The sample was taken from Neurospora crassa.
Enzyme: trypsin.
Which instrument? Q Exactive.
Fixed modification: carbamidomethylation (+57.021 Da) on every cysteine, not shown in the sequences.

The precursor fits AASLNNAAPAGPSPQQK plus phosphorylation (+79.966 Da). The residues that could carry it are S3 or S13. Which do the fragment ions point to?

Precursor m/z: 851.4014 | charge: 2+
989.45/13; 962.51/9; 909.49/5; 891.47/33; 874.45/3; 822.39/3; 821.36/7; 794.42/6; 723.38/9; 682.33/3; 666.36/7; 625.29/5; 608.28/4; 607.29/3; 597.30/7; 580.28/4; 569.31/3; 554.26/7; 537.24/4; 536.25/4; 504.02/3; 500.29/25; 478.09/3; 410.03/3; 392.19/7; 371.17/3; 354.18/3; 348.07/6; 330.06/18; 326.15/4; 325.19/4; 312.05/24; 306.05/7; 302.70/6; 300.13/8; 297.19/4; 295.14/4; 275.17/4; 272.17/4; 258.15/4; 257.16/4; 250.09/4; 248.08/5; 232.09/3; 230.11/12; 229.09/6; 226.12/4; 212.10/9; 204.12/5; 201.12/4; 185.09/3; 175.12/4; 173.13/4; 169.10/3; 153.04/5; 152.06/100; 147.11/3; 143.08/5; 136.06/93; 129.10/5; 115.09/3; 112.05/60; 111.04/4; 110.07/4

With the modification at S13, the peptide reads AASLNNAAPAGPS[Phospho]PQQK. The ions b3 at 230.11, y7 at 821.36 and y9 at 989.45 fit S13 and not S3.

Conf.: 0.99
Assigned peaks:
115.09: a2
129.10: y1-H2O
143.08: b2
147.11: y1
212.10: b3-H2O
226.12: internal PAG
230.11: b3
257.16: y2-H2O
258.15: y2-NH3
275.17: y2
300.13: internal NNA
325.19: b4-H2O
354.18: internal PQQ
371.17: internal NNAA
500.29: y4
554.26: b6-NH3
569.31: y5-H3PO4
625.29: b7-NH3
666.36: y6-H3PO4
723.38: y7-H3PO4
794.42: y8-H3PO4
821.36: y7
891.47: y9-H3PO4
962.51: y10-H3PO4
989.45: y9